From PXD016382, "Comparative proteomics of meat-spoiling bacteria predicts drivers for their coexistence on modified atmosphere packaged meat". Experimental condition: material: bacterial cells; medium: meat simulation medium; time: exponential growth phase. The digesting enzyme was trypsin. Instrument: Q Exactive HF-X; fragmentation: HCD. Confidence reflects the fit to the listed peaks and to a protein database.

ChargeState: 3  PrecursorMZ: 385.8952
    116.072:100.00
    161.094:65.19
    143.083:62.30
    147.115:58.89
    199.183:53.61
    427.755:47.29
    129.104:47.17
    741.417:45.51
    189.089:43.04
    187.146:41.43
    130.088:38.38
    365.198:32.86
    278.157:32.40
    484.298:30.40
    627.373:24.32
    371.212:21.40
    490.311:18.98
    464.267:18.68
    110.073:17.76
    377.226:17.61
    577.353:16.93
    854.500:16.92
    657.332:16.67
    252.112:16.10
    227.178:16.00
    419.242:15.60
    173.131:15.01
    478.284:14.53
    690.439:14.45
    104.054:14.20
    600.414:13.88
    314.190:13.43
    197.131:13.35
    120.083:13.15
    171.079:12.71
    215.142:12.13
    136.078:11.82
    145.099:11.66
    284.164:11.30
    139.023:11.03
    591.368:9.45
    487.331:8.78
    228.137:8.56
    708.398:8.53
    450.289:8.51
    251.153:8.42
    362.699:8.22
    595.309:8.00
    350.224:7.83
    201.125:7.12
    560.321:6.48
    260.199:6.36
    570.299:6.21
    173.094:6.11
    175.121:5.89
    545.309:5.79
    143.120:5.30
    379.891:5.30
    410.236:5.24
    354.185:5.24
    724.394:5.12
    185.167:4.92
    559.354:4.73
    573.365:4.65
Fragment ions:
y1 +K: 147.12
y2 +M: 278.16
y3 +V: 377.23
y4 +L: 490.31
y5 +H: 627.37
y5^2: 314.19
y6 +N: 741.42
y6^2: 371.21
y7 +L: 854.50
y7^2: 427.76
y8^2 +L: 484.30
b2 +ST: 189.09
y1-18: 129.10
y1-17: 130.09
y6-17: 724.39
y6-17^2: 362.70
y7-17^2: 419.24
b2-18: 171.08
b3-18: 284.16
a2: 161.09
p-18^3: 379.89
internal-TL-28: 187.15
internal-TL-18: 197.13
internal-LL-28: 199.18
internal-TL: 215.14
internal-LL: 227.18
internal-LN: 228.14
internal-HL: 251.15
internal-NH: 252.11
internal-HLV: 350.22
internal-LNH: 365.20
internal-NHLV: 464.27
internal-LLNH: 478.28
imm M: 104.05
imm H: 110.07
Ranking:
1) STLLNHLVMK (prob. 99%)
Modifications: none
Formula: C51H90N14O14S
Theoretical neutral mass: 1154.6482 Da
Matched intensity: 68%
Backbone bonds with an ion: 8 of 9
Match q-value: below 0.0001
Measured neutral mass: 1154.664 Da
Order taken from the database: S1-T2